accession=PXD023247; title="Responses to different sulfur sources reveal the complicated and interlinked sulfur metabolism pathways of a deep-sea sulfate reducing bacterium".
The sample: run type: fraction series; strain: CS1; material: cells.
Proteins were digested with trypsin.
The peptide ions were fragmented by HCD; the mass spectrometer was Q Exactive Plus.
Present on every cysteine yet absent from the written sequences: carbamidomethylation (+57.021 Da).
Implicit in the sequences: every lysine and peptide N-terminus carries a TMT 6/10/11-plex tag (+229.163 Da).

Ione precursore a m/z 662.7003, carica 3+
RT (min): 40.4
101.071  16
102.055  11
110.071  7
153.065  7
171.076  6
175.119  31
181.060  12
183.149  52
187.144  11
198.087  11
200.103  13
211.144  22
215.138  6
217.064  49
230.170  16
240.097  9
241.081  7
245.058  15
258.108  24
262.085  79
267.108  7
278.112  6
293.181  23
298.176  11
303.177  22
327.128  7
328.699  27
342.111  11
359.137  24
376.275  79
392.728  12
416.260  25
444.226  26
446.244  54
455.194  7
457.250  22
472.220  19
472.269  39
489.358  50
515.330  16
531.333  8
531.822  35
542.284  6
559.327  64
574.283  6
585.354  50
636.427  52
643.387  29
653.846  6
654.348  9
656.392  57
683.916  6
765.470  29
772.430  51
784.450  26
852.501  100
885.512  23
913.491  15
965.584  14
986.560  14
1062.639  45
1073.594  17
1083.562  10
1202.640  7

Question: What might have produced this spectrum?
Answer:
1. NQLAQESTIEQVLQR, 0.99

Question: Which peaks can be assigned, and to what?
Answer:
  656.39 b4
  772.43 y6
  585.35 b3
  472.27 b2
  175.12 y1
  643.39 y5
  784.45 b5
  416.26 y3
  885.51 y7
  303.18 y2
  1073.59 y9
  101.07 immonium Q
  515.33 y4
  230.17 whole tag
  913.49 b6
  986.56 y8
  102.06 immonium E
  1083.56 b8-H2O
  1202.64 y10

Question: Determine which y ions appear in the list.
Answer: y1, y2, y3, y4, y5, y6, y7, y8, y9 and y10.

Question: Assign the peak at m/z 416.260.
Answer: The m/z 416.260 peak is y3, meaning the last 3 residues (LQR), charge 1+.